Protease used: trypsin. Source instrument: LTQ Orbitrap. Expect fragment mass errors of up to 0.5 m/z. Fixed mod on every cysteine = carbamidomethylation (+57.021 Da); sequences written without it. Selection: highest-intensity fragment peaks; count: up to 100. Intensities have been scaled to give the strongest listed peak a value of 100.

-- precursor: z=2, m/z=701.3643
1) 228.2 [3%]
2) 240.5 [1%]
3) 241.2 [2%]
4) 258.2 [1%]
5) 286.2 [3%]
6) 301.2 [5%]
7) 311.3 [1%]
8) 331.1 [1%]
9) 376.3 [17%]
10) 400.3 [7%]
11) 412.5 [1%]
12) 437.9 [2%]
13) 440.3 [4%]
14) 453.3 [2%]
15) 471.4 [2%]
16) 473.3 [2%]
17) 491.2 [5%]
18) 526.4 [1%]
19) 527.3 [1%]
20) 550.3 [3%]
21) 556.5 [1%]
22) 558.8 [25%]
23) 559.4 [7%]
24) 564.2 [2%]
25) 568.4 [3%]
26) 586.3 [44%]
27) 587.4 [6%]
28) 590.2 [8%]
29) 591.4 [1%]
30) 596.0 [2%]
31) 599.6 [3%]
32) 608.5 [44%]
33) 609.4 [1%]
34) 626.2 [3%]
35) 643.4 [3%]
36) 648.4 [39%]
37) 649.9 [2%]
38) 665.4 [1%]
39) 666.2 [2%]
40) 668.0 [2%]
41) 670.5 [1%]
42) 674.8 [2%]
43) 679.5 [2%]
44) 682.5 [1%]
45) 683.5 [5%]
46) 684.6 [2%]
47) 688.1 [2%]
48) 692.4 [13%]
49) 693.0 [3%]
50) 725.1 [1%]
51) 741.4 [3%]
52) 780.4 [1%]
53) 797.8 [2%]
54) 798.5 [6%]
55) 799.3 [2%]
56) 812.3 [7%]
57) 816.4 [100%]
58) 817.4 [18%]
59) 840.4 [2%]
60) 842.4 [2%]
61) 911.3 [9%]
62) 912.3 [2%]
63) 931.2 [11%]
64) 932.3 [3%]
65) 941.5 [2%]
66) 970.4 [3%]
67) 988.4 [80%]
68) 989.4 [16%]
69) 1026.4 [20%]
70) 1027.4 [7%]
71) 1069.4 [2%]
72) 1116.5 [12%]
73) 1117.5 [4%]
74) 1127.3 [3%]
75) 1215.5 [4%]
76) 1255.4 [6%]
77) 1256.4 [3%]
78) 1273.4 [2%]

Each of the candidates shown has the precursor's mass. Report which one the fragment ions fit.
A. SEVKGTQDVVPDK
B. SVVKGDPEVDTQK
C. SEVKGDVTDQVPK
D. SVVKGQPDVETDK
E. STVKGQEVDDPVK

B

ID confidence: 99%
Annotated peaks: 376.3 = y3 +TQK; 491.2 = y4 +D; 590.2 = y5 +V; 816.4 = y7 +PE; 988.4 = y9 +GD; 1116.5 = y10 +K; 558.8 = y10(2+); 1215.5 = y11 +V; 608.5 = y11(2+); 286.2 = b3 +SVV; 471.4 = b5 +KG; 586.3 = b6 +D; 812.3 = b8 +PE; 911.3 = b9 +V; 1026.4 = b10 +D; 1255.4 = b12 +TQ; 798.5 = y7-H2O; 970.4 = y9-H2O; 453.3 = b5-H2O; 568.4 = b6-H2O; 692.4 = prec-H2O(2+); 587.4 = b6+i; 817.4 = y7+i; 912.3 = b9+i; 989.4 = y9+i; 1027.4 = b10+i; 1117.5 = y10+i; 1256.4 = b12+i